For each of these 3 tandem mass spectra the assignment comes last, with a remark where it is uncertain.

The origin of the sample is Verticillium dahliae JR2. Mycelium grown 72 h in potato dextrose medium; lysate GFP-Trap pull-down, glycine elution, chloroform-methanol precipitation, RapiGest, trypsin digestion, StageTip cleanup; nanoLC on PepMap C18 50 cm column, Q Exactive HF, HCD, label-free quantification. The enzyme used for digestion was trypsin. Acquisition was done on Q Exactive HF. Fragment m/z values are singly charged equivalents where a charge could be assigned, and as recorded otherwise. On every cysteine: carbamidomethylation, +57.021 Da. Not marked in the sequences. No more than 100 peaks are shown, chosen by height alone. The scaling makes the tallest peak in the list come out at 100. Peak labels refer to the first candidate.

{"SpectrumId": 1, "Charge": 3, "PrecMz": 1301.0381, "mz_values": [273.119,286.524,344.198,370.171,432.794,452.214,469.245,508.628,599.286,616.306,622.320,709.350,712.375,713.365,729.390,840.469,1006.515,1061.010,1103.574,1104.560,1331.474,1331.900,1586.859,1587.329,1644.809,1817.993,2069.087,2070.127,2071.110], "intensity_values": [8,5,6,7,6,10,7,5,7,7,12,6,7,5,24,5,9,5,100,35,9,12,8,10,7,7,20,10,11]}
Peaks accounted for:
m/z 622.320: y6
m/z 709.350: y7
m/z 1006.515: y10
m/z 1103.574: y11
m/z 273.119: b3
m/z 370.171: b4
m/z 469.245: b5
m/z 616.306: b6
m/z 729.390: b7
m/z 344.198: y4-H2O
m/z 452.214: b5-NH3
m/z 599.286: b6-NH3
m/z 712.375: b7-NH3
Call: TGNPVFLPISTLLGSIGNQEAFEKLGLPPSLSPYGASK selected as M+1
Match confidence: low
Next best: TGNPVFLPISTLLGSIGN[+0.9840]QEAFEKLGLPPSLSPYGASK (very low)
Deamidation and a 13C precursor both add about 1 Da.

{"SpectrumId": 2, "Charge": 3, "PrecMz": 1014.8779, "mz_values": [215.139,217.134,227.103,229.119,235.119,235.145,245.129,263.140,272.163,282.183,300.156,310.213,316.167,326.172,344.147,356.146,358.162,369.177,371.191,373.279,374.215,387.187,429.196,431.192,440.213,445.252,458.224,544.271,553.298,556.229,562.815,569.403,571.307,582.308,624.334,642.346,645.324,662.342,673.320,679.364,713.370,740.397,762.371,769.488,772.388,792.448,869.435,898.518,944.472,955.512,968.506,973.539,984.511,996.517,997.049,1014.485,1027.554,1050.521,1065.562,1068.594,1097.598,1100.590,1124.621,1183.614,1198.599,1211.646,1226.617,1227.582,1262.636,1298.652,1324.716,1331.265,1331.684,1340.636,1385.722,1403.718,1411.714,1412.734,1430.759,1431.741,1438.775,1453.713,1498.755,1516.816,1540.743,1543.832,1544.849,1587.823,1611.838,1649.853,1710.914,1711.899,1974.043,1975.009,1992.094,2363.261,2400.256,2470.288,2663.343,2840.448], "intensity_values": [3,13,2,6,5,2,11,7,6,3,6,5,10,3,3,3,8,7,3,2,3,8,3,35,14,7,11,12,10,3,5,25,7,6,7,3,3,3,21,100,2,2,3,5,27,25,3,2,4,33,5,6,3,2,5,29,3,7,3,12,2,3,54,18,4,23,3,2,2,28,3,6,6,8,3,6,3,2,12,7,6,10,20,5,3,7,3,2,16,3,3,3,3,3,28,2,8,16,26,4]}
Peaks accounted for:
m/z 374.215: y3
m/z 445.252: y4
m/z 582.308: y5
m/z 679.364: y6
m/z 792.448: y7
m/z 955.512: y8
m/z 1068.594: y9
m/z 1183.614: y10
m/z 1298.652: y11
m/z 1411.714: y12
m/z 1498.755: y13
m/z 1611.838: y14
m/z 1710.914: y15
m/z 1992.094: y18
m/z 1100.590: y20²⁺
m/z 2400.256: y22
m/z 1385.722: y26²⁺
m/z 272.163: b3
m/z 387.187: b4
m/z 458.224: b5
m/z 571.307: b6
m/z 642.346: b7
m/z 713.370: b8
m/z 1050.521: b11
m/z 1331.684: b14
m/z 1430.759: b15
m/z 1543.832: b16
m/z 1974.043: b20
m/z 2363.261: b23
m/z 662.342: y6-NH3
m/z 369.177: b4-H2O
m/z 440.213: b5-H2O
m/z 553.298: b6-H2O
m/z 624.334: b7-H2O
m/z 229.119: ID internal
m/z 235.119: HP internal
m/z 282.183: PAL internal
m/z 300.156: LAD internal
m/z 344.147: IDD internal
m/z 371.191: LADA internal
Call: SLADALAAEAHPALVLSIDDLYLPHAAQR selected as M+1
Match confidence: high
Elemental formula: C136H217N37O42 | Explained intensity: 48% | Bond coverage: 21 of 28 | Order not shown by the fragments: S1-A3, A10-H11, P12-L14, A27-R29

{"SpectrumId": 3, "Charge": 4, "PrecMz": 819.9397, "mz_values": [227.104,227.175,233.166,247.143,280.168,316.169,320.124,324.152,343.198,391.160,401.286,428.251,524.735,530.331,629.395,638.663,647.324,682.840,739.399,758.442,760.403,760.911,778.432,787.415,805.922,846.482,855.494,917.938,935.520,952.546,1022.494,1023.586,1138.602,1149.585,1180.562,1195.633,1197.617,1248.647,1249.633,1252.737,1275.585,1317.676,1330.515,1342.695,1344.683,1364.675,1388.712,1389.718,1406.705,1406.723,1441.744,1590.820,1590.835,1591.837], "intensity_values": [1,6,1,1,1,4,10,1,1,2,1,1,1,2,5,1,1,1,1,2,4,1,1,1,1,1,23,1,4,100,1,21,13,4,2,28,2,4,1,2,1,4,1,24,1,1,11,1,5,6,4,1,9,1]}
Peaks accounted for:
m/z 401.286: y3
m/z 530.331: y4
m/z 629.395: y5
m/z 758.442: y6
m/z 855.494: y7
m/z 428.251: y7²⁺
m/z 952.546: y8
m/z 1023.586: y9
m/z 1138.602: y10
m/z 1195.633: y11
m/z 1342.695: y12
m/z 1441.744: y13
m/z 935.520: y17²⁺
m/z 227.175: b2
m/z 1149.585: b10
m/z 1248.647: b11
m/z 1406.723: b13
m/z 760.403: b14²⁺
m/z 1590.835: b15
m/z 1317.676: b12-H2O
m/z 1388.712: b13-H2O
m/z 787.415: b15-NH3²⁺
m/z 1364.675: b26-H2O²⁺
m/z 227.104: PE internal
m/z 247.143: VF internal
m/z 316.169: IAM internal
m/z 320.124: FGD internal
m/z 324.152: PPE internal
m/z 343.198: SAIA internal
m/z 391.160: FGDA internal
m/z 760.911: b14²⁺ 13C
m/z 1389.718: b13-H2O 13C
m/z 1591.837: b15 13C
Call: ILEDNNIHTVVSAIAMLVFGDAPPEVELIR selected as M+1
Match confidence: high
Elemental formula: C147H239N37O45S | Explained intensity: 91% | Bond coverage: 17 of 29 | Order not shown by the fragments: E3-V10, S12-A13, M16-L17, L28-R30